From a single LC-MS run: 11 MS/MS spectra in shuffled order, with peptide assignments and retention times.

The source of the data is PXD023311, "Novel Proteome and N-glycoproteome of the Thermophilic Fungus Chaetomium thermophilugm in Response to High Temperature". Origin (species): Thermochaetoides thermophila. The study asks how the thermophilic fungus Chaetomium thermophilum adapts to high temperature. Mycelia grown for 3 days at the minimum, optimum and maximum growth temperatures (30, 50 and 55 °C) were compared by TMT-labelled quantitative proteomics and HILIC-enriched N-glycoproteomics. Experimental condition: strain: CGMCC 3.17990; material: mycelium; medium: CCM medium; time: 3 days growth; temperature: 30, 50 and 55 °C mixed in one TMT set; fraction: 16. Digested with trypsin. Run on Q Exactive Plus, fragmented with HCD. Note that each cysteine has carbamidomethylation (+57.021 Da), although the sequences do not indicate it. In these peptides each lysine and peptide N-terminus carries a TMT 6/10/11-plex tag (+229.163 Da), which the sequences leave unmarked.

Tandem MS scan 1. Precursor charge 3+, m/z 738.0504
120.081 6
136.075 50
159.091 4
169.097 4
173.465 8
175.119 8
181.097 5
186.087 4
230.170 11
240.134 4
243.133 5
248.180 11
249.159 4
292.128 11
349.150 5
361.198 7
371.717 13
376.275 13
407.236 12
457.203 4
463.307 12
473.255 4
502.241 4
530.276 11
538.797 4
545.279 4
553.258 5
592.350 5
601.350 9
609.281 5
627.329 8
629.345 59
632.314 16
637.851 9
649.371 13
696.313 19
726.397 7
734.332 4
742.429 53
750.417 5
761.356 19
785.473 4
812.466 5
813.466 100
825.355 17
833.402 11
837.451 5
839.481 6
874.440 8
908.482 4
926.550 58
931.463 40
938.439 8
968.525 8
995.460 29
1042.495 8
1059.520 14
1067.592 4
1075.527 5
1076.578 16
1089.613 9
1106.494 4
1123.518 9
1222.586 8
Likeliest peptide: NEGVLALYQGLESTM(ox)WR
Certainty: very likely, 90%
Annotation: b6 = 813.466, b4 = 629.345, b7 = 926.550, b5 = 742.429, Y immonium = 136.075, y8-CH4SO = 931.463, y8 = 995.460, y5 = 696.313, y6-CH4SO = 761.356, y6 = 825.355, y5-CH4SO = 632.314, y9-CH4SO = 1059.520, intact tag = 230.170, internal YQ = 292.128, b3 = 530.276, b8 = 1089.613, y9 = 1123.518, a4 = 601.350, y1 = 175.119, y10-CH4SO = 1222.586, y7-CH4SO = 874.440, y7 = 938.439, y2 = 361.198, y4 = 609.281, internal LE = 243.133, internal YQG = 349.150, y9-H2O++ = 553.258, W immonium = 159.091, y4-CH4SO = 545.279, y9-NH3 = 1106.494, b2 = 473.255, internal QG = 186.087, a6 = 785.473
tR = 33.5 min

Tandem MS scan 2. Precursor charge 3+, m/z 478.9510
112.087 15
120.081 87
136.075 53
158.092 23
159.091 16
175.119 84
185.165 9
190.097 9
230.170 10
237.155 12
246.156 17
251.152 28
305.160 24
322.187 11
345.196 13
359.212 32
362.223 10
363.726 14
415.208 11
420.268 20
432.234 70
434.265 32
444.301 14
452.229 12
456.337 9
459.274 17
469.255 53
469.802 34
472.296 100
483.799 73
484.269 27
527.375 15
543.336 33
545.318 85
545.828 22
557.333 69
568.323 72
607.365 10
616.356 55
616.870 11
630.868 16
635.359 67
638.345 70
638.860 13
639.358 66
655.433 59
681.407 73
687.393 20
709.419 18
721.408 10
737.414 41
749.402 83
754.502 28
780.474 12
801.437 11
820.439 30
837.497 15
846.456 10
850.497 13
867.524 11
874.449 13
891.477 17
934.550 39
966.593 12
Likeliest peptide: DRPGVLVFFR
Certainty: near certain, 99%
Annotation: F immonium = 120.081, y1 = 175.119, b7++ = 483.799, y5 = 681.407, y4 = 568.323, b4-NH3 = 638.345, b8++ = 557.333, y3 = 469.255, b5-NH3 = 737.414, y8 = 934.550, b6++ = 434.265, b2++ = 251.152, b2-NH3 = 484.269, y2-NH3 = 305.160, y1-NH3 = 158.092, y9++ = 545.828, b9++ = 630.868, R-NH3 immonium = 112.087, y7 = 837.497, b6-NH3 = 850.497, b1 = 345.196, b7 = 966.593, y6 = 780.474, y3-NH3 = 452.229, y2 = 322.187, b6 = 867.524, intact tag = 230.170
tR = 26.2 min

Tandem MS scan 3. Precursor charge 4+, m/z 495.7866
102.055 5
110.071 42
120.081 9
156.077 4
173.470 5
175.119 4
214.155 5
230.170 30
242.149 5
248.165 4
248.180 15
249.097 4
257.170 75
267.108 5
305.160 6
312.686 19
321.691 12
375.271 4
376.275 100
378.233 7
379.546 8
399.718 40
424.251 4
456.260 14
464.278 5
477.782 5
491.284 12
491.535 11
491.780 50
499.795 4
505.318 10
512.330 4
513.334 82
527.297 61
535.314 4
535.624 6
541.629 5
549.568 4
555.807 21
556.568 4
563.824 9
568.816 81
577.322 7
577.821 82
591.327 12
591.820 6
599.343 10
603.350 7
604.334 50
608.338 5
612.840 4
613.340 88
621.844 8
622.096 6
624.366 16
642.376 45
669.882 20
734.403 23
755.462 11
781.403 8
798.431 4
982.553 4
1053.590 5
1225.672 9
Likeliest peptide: RPAEDLAATALEHK
Certainty: near certain, 99%
Annotation: y1 = 376.275, b10++ = 613.340, y2 = 513.334, b9++ = 577.821, b9-H2O++ = 568.816, y2++ = 257.170, b8++ = 527.297, b7++ = 491.780, b10-H2O++ = 604.334, y3 = 642.376, H immonium = 110.071, b5++ = 399.718, intact tag = 230.170, b12++ = 734.403, b11++ = 669.882, y3-H2O++ = 312.686, y3-H2O = 624.366, b6++ = 456.260, precursor-H2O++++ = 491.284, y3++ = 321.691, precursor-NH3++++ = 491.535, y4 = 755.462, b10 = 1225.672, b5-NH3 = 781.403, y4++ = 378.233, b13+++ = 535.624, b8 = 1053.590, y6++ = 464.278, E immonium = 102.055, internal EH = 267.108, y7++ = 499.795, b5 = 798.431, internal EH-H2O = 249.097, y8++ = 535.314, b7 = 982.553
tR = 18.8 min

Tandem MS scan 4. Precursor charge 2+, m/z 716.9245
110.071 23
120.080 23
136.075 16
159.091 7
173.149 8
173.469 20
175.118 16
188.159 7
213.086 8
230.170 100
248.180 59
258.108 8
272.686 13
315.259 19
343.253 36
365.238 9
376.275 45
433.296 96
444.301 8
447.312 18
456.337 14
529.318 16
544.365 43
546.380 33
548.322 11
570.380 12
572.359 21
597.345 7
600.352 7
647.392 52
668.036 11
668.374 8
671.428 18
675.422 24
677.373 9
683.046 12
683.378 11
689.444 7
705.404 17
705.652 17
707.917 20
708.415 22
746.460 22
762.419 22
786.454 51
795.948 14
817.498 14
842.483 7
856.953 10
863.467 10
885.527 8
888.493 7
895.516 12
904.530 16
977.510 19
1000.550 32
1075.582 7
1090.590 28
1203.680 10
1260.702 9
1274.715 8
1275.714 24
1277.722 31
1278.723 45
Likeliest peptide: IADALESQK
Certainty: near certain, 99%
Annotation: intact tag = 230.170, y1 = 376.275, b1 = 343.253, y8 = 1090.590, precursor-NH3++ = 708.415, a4 = 572.359, precursor-H2O++ = 707.917, a1 = 315.259, b3 = 529.318, y6 = 904.530, b6 = 842.483, b4 = 600.352
tR = 20.8 min

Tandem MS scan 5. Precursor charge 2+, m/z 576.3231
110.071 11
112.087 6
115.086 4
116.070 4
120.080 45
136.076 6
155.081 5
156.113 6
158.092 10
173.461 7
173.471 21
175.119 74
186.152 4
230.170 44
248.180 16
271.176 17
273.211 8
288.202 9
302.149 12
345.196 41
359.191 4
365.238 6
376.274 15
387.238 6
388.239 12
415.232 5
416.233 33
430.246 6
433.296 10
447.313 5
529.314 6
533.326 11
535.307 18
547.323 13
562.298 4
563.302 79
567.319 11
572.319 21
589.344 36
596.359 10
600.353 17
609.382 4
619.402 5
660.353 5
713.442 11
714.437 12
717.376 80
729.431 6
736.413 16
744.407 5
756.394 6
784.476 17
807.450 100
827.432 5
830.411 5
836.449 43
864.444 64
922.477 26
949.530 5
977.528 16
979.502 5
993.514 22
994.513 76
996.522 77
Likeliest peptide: DAFPGFLR
Certainty: near certain, 99%
Annotation: y7 = 807.450, b5 = 717.376, b3 = 563.302, y1 = 175.119, b6 = 864.444, F immonium = 120.080, intact tag = 230.170, a6 = 836.449, b1 = 345.196, y5 = 589.344, b2 = 416.233, y5-NH3 = 572.319, a3 = 535.307, y2-NH3 = 271.176, y6 = 736.413, b7 = 977.528, internal FPG = 302.149, a2 = 388.239, precursor-H2O++ = 567.319, y1-NH3 = 158.092, y2 = 288.202, R-NH3 immonium = 112.087, internal PG = 155.081, a7 = 949.530, internal PGFL = 415.232, b4 = 660.353
tR = 27.0 min

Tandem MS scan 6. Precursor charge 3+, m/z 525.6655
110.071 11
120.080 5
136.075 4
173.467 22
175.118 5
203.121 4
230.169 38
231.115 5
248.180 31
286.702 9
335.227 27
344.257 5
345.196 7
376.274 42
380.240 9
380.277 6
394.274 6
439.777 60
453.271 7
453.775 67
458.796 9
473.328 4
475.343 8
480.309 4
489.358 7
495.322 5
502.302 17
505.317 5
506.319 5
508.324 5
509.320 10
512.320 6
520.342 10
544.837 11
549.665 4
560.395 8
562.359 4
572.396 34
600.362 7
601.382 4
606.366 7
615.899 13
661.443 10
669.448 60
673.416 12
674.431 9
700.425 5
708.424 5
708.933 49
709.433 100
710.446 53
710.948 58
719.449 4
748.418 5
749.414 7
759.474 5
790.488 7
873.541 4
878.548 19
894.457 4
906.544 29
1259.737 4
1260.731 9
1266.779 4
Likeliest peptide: DKGFPPVK
Certainty: near certain, 99%
Annotation: b4++ = 453.775, y4 = 669.448, y1 = 376.274, intact tag = 230.169, y3 = 572.396, b4 = 906.544, y4++ = 335.227, a4 = 878.548, b5++ = 502.302, y7++ = 615.899, y3++ = 286.702, b3++ = 380.240, y2 = 475.343, b1 = 345.196, b7++ = 600.362, b3 = 759.474, F immonium = 120.080, y6 = 873.541
tR = 16.5 min

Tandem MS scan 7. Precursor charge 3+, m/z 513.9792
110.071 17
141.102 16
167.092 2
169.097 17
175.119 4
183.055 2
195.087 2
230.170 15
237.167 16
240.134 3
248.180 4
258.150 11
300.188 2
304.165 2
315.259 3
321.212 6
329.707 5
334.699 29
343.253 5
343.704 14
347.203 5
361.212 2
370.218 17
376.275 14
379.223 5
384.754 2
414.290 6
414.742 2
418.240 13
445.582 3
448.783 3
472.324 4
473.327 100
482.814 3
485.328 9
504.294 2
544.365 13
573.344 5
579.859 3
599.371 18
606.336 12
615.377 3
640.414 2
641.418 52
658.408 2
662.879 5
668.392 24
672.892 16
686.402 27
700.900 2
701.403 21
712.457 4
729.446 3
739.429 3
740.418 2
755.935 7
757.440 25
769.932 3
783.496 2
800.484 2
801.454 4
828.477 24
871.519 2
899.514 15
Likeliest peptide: LAANSAAAPAPK
Certainty: near certain, 99%
Annotation: y2 = 473.327, y4 = 641.418, b5 = 686.402, b6 = 757.440, b5-H2O = 668.392, b7 = 828.477, b4 = 599.371, internal AP = 169.097, y2++ = 237.167, internal AP-CO = 141.102, b8 = 899.514, intact tag = 230.170, y1 = 376.275, y3 = 544.365, b3 = 485.328, y4++ = 321.212, b2 = 414.290, b1 = 343.253, y5 = 712.457, internal AAP = 240.134, a6 = 729.446, b6-H2O = 739.429, a1 = 315.259, a5 = 658.408, a7 = 800.484, b6-NH3 = 740.418, y6 = 783.496, a8 = 871.519
tR = 13.9 min

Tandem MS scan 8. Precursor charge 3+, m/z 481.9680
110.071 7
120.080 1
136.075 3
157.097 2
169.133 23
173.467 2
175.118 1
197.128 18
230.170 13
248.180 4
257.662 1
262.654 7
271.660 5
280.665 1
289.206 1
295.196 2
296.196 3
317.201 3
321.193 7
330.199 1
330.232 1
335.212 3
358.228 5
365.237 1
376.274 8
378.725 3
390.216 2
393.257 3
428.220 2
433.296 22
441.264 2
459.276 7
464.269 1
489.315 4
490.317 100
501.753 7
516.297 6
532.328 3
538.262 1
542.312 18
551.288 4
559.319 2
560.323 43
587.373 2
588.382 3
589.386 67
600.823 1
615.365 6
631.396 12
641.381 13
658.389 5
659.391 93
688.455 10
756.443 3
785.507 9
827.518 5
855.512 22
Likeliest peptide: QTTVPVVGGK
Certainty: near certain, 99%
Annotation: y3 = 490.317, b4 = 659.391, y4 = 589.386, b3 = 560.323, internal VP-CO = 169.133, b6 = 855.512, y2 = 433.296, internal VP = 197.128, b3-H2O = 542.312, intact tag = 230.170, b4-H2O = 641.381, a4 = 631.396, y5 = 688.455, y6 = 785.507, y1 = 376.274, b2 = 459.276, b1 = 358.228, a6 = 827.518, b5 = 756.443, a3 = 532.328, y6++ = 393.257, internal VPV = 296.196, internal VG = 157.097, b2-H2O = 441.264, y4++ = 295.196, a1 = 330.232
tR = 16.4 min

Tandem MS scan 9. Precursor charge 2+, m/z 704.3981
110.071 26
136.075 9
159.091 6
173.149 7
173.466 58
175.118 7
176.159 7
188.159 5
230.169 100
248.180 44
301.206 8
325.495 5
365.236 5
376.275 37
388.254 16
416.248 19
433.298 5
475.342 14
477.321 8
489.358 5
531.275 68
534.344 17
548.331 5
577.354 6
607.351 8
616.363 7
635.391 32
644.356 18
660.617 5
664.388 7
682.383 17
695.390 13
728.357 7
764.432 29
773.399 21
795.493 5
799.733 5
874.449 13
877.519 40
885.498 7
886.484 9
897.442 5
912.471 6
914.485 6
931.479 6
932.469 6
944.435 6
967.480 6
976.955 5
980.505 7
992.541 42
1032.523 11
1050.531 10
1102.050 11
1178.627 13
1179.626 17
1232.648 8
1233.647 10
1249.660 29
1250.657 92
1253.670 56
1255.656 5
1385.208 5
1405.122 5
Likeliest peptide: WDIETGTK
Certainty: near certain, 99%
Annotation: intact tag = 230.169, b2 = 531.275, y7 = 992.541, y6 = 877.519, y1 = 376.275, y4 = 635.391, y5 = 764.432, b4 = 773.399, b1 = 416.248, b3 = 644.356, y3 = 534.344, a1 = 388.254, b5 = 874.449, precursor-H2O++ = 695.390, b7 = 1032.523, y2 = 477.321, a3 = 616.363, W immonium = 159.091, b6 = 931.479
tR = 22.6 min

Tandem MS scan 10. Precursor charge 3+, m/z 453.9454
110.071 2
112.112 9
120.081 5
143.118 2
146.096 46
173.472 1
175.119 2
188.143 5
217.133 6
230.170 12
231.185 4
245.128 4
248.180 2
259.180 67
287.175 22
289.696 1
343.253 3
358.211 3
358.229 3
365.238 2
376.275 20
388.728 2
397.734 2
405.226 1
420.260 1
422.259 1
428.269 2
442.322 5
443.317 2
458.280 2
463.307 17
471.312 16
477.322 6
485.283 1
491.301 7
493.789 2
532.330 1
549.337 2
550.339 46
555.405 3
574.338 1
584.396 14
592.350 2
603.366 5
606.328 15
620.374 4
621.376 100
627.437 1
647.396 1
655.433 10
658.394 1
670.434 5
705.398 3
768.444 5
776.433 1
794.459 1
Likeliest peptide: GALIAVDDK
Certainty: near certain, 99%
Annotation: y1 = 376.275, b3 = 471.312, y3 = 606.328, b4 = 584.396, intact tag = 230.170, b5 = 655.433, y2 = 491.301, b2 = 358.229, y4 = 705.398, a3 = 443.317, y5 = 776.433, a5 = 627.437
tR = 20.8 min

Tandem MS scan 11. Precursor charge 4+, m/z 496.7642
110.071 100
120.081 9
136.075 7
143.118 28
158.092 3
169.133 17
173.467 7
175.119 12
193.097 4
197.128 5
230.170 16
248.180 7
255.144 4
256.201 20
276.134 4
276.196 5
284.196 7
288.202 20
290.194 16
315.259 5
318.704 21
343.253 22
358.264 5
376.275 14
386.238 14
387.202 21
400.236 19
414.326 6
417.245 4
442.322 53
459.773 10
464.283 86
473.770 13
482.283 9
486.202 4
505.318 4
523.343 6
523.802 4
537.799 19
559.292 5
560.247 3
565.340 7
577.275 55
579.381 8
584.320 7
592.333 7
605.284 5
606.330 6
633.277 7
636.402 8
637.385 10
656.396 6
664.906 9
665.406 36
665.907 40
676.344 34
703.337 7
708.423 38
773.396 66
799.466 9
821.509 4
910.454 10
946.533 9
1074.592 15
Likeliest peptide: LVHGYFQHPVCEIR
Certainty: near certain, 99%
Annotation: H immonium = 110.071, y6 = 773.396, y4 = 577.275, b2 = 442.322, y5 = 676.344, b1 = 343.253, b4++ = 318.704, y6++ = 387.202, y2 = 288.202, b7++ = 537.799, b5++ = 400.236, internal PV-CO = 169.133, b3++ = 290.194, intact tag = 230.170, b7 = 1074.592, b6++ = 473.770, y1 = 175.119, y7 = 910.454, F immonium = 120.081, b5 = 799.466, b6 = 946.533, b3 = 579.381, b4 = 636.402, Y immonium = 136.075, y11++ = 703.337, b8++ = 606.330, a2 = 414.326, internal PV = 197.128, a1 = 315.259, internal FQ = 276.134, internal PVCE = 486.202, y3 = 417.245, y4-NH3 = 560.247, y1-NH3 = 158.092
tR = 17.3 min